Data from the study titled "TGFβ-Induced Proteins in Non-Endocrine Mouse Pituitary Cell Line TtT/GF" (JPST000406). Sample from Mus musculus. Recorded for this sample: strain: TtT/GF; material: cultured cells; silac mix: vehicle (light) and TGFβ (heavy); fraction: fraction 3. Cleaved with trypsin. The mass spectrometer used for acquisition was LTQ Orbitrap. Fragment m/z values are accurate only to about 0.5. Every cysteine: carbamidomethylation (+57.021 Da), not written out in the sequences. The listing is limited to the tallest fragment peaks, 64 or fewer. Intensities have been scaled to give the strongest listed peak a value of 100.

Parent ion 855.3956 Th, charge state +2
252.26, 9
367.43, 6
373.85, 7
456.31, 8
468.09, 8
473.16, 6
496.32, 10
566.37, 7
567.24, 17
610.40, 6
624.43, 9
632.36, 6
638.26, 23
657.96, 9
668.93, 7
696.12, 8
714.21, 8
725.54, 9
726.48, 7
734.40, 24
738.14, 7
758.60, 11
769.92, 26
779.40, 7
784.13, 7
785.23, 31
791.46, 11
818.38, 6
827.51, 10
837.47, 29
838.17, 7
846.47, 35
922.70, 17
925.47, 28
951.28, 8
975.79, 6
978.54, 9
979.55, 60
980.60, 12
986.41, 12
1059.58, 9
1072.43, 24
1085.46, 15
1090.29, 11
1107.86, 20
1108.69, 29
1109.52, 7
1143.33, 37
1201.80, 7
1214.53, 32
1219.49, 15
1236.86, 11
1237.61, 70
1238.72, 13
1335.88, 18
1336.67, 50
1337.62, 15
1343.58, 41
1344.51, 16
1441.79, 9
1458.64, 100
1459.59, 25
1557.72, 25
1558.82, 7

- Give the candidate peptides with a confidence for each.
  GPPEQEPEDGALDVTR
Estimated probability: 95%

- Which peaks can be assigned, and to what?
    1072.43 y10
  1201.80 y11
  1458.64 y13
  252.26 b3
  638.26 b6
  979.55 b9
  473.16 y4-NH3
  610.40 a6
  980.60 b9 iso1
  1459.59 y13 iso1

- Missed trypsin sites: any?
  No site was missed.